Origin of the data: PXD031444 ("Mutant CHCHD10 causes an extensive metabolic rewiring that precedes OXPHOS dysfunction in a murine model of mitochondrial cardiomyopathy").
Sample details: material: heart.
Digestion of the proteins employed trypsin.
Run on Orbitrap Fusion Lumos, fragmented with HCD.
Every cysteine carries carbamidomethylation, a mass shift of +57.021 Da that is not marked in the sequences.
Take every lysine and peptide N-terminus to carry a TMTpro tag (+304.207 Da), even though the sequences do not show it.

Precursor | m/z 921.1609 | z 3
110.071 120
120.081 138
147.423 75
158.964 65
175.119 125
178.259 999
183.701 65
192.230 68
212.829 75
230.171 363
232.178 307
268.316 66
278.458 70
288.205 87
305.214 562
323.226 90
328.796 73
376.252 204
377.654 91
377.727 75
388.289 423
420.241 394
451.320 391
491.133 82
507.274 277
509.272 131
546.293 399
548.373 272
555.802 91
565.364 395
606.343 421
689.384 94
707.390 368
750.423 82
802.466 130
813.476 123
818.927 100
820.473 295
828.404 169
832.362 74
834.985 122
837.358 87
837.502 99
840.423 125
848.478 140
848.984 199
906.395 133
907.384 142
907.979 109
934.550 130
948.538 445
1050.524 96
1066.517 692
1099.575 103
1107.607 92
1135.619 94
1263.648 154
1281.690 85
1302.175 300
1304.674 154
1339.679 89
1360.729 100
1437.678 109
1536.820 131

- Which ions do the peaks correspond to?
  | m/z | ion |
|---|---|
| 305.214 | cleaved tag |
| 420.241 | b1 |
| 451.320 | y1 |
| 507.274 | b2 |
| 565.364 | y3 |
| 606.343 | b3 |
| 689.384 | b4-H2O |
| 707.390 | b4 |
| 802.466 | b5-H2O |
| 820.473 | b5 |
| 840.423 | y5 |
| 848.478 | b9^2 |
| 848.984 | b9^2+i |
| 948.538 | b6 |
| 1066.517 | y7 |
| 1263.648 | b8 |

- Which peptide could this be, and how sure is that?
  DSVTLQWEKPECDGGK
Probability: 99%

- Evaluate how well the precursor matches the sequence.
  The calculated m/z comes out at 921.1597, for an error of +1.3 ppm.

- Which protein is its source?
  Titin (Ttn, A2ASS6), residues 32234 to 32249.